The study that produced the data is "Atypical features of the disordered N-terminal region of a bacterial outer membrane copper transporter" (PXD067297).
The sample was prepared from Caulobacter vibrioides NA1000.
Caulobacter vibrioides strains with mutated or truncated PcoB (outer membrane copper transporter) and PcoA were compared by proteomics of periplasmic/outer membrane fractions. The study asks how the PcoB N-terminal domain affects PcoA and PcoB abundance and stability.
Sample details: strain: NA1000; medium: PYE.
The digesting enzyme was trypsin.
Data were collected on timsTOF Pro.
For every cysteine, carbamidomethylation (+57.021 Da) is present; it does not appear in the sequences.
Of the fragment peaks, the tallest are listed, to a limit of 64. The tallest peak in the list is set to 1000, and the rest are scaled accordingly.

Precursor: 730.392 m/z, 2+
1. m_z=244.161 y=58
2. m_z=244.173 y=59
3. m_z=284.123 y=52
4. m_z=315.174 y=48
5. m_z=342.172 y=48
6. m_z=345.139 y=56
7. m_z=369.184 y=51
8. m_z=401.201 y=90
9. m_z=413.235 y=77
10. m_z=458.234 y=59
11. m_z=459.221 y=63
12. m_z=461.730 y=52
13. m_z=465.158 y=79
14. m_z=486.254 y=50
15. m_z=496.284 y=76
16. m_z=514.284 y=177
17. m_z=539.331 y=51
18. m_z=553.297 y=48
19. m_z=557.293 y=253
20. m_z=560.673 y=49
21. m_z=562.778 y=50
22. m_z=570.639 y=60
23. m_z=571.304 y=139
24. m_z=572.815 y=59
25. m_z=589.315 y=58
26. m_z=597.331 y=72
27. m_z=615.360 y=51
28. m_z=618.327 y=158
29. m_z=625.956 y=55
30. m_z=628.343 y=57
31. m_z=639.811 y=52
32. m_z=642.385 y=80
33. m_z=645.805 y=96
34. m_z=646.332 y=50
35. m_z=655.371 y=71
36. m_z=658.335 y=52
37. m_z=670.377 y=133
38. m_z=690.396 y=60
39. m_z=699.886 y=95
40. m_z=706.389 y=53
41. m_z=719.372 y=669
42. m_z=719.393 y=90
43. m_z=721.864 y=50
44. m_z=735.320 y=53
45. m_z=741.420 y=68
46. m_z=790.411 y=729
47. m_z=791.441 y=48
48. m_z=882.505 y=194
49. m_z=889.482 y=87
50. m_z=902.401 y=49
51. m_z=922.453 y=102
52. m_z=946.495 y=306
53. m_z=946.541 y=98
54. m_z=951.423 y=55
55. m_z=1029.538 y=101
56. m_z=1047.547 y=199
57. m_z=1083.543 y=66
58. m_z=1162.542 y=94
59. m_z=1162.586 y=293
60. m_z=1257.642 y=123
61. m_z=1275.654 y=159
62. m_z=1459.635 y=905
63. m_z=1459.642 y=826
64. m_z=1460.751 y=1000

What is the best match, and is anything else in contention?
ALIDTGVATGGM(ox)IPK
Confidence: confident
Other possibilities: none found

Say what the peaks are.
790.411  y8
719.372  y7
946.495  y10
1162.586  y12
1047.547  y11
882.505  y10-CH4SO
514.284  b5
1275.654  y13
618.327  y6
571.304  b6
670.377  b7
1257.642  y13-H2O
1029.538  y11-H2O
889.482  y9
413.235  b4
496.284  b5-H2O
655.371  y7-CH4SO
741.420  b8
244.161  y2
553.297  b6-H2O